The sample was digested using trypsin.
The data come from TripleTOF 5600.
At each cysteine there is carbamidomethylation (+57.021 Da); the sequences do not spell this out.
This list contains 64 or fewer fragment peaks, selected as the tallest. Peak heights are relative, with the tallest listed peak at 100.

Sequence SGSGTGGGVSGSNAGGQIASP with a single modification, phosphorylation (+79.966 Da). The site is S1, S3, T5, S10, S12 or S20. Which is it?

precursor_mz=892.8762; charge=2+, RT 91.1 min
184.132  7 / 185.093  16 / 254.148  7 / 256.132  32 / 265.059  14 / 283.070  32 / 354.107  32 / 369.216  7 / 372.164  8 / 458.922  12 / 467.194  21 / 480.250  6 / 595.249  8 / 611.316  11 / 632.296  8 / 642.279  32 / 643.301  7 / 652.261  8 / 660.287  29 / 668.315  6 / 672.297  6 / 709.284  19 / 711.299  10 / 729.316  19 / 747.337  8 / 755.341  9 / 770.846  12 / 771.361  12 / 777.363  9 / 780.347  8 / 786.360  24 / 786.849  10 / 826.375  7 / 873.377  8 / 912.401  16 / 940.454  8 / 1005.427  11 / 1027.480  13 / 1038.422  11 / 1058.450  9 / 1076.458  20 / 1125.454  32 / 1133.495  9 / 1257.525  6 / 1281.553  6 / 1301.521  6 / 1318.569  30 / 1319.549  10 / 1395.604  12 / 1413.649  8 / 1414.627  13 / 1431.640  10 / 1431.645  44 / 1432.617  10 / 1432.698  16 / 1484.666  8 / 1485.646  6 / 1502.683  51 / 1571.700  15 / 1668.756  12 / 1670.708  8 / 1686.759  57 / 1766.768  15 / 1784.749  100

S20, not S12, is consistent with y3 at 354.107, b18 at 1431.645 and b19 at 1502.683. Placement on S20 fits y3 at 354.107, b18 at 1431.645 and b19 at 1502.683; placement on S10 does not. Checked against y12 at 1125.454, b18 at 1431.645 and b19 at 1502.683: S20 fits, no fit for T5. Site = S20; peptide = SGSGTGGGVSGSNAGGQIAS[Phospho]P.

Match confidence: 99%
Marked peaks: {"1784.749": "precursor", "1502.683": "b19", "1431.645": "b18", "1125.454": "y12", "354.107": "y3", "283.070": "y2", "256.132": "y3-H3PO4", "642.279": "b9-H2O", "1318.569": "b17", "660.287": "b9", "467.194": "y4", "1076.458": "b14", "709.284": "y7", "729.316": "b10-H2O", "185.093": "y2-H3PO4", "1571.700": "b20-H3PO4", "265.059": "y2-H2O", "1414.627": "b18-NH3", "1027.480": "y12-H3PO4", "1395.604": "y16", "611.316": "y7-H3PO4", "1038.422": "y11", "1005.427": "b13", "1058.450": "b14-H2O", "1133.495": "b15", "747.337": "b10", "595.249": "y5", "1484.666": "b19-H2O", "632.296": "a9", "652.261": "y6", "873.377": "b12-H2O", "1413.649": "b18-H2O", "940.454": "y11-H3PO4", "369.216": "y4-H3PO4", "1485.646": "b19-NH3", "1301.521": "b17-NH3", "1281.553": "y14"}